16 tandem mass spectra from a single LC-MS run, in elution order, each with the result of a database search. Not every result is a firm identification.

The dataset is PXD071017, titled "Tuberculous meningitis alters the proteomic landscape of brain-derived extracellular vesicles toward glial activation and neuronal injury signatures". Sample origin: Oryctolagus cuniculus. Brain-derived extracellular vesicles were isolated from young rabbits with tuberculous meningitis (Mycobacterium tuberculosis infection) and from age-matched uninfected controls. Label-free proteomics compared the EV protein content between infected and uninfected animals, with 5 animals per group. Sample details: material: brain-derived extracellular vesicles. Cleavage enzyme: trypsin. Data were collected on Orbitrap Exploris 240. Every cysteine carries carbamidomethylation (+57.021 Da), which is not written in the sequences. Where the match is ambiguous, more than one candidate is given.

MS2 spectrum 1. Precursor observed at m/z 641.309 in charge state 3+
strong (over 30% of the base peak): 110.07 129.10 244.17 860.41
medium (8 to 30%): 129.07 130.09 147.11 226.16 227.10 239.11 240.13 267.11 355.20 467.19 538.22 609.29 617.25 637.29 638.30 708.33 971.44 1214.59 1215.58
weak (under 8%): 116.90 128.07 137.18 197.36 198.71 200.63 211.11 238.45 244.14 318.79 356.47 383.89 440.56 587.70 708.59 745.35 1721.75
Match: HEEAAVAPEKPSSSEEPK 0.90
Source protein: Myristoylated alanine-rich C-kinase substrate (MARCKS, G1SS79); Residues: 241-258
Labelled peaks:
- imm. H, 110.07
- y1-H2O, 129.10
- y1-NH3, 130.09
- y1, 147.11
- y2-H2O, 226.16
- int PE, 227.10
- a2, 239.11
- y2, 244.17
- b2, 267.11
- y3-H2O, 355.20
- b4, 467.19
- b5, 538.22
- b7, 708.33
- y8, 860.41
- y11, 1214.59

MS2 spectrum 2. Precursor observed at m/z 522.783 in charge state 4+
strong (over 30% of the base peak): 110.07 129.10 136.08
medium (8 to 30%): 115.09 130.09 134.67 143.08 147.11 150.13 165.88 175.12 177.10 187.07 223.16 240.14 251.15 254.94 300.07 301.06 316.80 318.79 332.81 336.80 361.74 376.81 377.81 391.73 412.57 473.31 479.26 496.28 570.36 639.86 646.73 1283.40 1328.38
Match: HLLDQGEQDKPEKPPTKK 0.90
Source protein: Calpastatin (CAST, P08855); Residues: 624-641
Labelled peaks:
- imm. H, 110.07
- y1-H2O, 129.10
- y1-NH3, 130.09
- y1, 147.11
- a2, 223.16
- b4++, 240.14
- b2, 251.15
- y4, 473.31
- b4, 479.26
- y5, 570.36
- y11-NH3++, 639.86

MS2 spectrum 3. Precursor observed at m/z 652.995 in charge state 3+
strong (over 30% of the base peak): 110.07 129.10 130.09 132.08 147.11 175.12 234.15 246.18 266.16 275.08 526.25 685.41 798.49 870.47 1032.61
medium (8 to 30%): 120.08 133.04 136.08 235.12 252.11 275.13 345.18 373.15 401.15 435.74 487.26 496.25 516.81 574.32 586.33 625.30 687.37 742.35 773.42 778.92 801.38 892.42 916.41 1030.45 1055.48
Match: no reliable match

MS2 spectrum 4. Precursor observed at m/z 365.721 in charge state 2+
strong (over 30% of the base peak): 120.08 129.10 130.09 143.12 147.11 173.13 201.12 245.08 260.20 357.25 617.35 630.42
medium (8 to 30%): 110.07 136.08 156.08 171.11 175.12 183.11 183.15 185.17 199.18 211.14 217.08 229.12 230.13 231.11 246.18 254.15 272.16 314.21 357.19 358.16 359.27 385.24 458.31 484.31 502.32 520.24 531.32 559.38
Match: unidentified

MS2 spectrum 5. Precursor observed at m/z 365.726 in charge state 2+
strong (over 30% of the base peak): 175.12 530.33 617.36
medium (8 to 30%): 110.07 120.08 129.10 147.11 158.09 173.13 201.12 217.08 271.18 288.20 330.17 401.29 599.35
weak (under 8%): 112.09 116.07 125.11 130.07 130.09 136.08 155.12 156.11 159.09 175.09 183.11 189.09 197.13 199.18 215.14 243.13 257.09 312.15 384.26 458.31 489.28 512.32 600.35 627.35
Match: unidentified

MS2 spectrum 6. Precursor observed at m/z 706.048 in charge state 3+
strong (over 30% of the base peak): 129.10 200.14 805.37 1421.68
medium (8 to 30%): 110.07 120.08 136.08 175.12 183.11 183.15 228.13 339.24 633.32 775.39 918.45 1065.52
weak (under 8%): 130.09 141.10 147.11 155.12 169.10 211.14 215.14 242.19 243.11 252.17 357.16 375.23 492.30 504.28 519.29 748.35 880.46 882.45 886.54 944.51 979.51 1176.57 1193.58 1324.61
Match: no confident match
Several fragments fit a peptide of similar m/z: NLKPIKPMQFLGDEETVR (3+), giving y1 175.12, b2 228.13, y3 375.23, y4 504.28, y5 633.32, y6 748.35, y7 805.37, y8 918.45, y9 1065.52, y10 1193.58, y11 1324.61, y12 1421.68

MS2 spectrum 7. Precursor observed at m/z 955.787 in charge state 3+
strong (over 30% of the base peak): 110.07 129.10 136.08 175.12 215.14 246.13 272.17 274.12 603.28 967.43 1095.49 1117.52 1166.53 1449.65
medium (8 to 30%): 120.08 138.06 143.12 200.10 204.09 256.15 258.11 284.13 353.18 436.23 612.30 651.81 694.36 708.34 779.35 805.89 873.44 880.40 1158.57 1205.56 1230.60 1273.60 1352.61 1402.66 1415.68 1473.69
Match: unidentified

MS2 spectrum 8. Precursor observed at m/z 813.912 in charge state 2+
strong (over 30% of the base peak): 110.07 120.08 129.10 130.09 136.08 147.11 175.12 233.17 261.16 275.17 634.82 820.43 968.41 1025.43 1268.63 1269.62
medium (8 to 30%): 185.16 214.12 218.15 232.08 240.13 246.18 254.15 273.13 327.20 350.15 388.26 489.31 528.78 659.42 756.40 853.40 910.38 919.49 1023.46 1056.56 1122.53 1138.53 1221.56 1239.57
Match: VSAADHTQVDGSALAGK 0.60; else DREGFFTNGLTLGAK picked at isotope +1 0.10
Labelled peaks for the first candidate:
- imm. H, 110.07
- y1-H2O, 129.10
- y1-NH3, 130.09
- y1, 147.11
- b3-H2O, 240.13
- y3, 275.17
- y4, 388.26
- b13-H2O, 1221.56
- b13, 1239.57

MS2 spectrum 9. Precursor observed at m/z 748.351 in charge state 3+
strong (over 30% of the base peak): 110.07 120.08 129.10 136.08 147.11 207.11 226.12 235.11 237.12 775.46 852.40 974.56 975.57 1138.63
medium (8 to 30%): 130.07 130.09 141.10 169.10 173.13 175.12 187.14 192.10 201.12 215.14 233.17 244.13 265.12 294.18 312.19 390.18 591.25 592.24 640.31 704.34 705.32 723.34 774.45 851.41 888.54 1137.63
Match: YTPSGQAGAAASESLFISNHAY picked at isotope +1 0.90
Labelled peaks:
- imm. H, 110.07
- imm. F, 120.08
- imm. Y, 136.08
- y2-H2O, 235.11
- a2, 237.12
- b2, 265.12
- y3, 390.18
- y5, 591.25
- y6, 704.34
- b7, 705.32
- y7, 851.41
Another precursor seems to contribute: AATLYSITIQGVTR (2+), giving y1 175.12, b3 244.13, y7 774.45, y9 974.56, y10 1137.63

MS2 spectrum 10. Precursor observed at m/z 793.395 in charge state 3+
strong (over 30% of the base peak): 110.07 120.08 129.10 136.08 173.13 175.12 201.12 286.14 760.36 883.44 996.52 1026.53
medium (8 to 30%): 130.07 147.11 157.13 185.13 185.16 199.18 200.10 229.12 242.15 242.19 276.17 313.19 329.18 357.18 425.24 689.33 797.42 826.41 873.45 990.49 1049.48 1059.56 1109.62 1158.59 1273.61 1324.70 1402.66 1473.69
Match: unidentified

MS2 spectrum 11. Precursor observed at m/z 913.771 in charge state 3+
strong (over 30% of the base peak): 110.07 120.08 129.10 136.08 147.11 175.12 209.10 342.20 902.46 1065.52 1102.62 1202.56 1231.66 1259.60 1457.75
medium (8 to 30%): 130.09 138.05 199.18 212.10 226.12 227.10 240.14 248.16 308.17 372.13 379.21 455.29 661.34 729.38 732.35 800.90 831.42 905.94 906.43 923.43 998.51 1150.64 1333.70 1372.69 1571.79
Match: no confident match

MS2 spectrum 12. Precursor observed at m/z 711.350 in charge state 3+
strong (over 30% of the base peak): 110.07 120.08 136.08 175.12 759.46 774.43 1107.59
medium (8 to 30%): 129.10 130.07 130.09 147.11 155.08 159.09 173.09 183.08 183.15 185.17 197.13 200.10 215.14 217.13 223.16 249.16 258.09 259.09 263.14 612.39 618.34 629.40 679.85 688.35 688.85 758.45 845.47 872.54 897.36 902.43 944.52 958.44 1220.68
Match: no reliable match

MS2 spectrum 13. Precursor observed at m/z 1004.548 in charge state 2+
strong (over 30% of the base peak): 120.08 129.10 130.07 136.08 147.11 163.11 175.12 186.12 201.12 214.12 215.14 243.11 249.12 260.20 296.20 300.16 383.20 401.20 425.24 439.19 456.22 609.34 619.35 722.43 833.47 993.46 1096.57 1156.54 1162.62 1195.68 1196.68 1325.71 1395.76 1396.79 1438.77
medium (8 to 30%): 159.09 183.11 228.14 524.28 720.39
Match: no reliable match

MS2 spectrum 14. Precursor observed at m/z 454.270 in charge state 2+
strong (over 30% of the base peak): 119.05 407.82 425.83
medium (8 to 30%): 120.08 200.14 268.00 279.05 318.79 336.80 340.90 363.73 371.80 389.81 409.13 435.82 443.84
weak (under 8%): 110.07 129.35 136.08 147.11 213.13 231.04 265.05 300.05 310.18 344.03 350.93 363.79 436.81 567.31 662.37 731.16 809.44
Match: no peptide assigned

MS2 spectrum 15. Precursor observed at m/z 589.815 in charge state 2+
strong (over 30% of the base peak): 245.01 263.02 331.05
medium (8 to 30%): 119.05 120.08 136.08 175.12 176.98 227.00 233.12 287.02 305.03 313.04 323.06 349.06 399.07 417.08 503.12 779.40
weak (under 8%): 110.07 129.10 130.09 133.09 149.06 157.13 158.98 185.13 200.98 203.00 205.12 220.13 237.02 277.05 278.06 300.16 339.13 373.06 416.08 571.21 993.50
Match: KELVSCSSLR 0.50; else LADVYQAELR picked at isotope +1 0.20
Labelled peaks for the first candidate:
- y1, 175.12

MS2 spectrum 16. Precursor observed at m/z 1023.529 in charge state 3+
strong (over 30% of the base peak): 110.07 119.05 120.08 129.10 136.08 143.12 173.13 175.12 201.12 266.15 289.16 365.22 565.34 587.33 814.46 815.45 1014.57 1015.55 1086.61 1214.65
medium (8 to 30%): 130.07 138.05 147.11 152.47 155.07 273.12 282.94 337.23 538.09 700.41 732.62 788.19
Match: unknown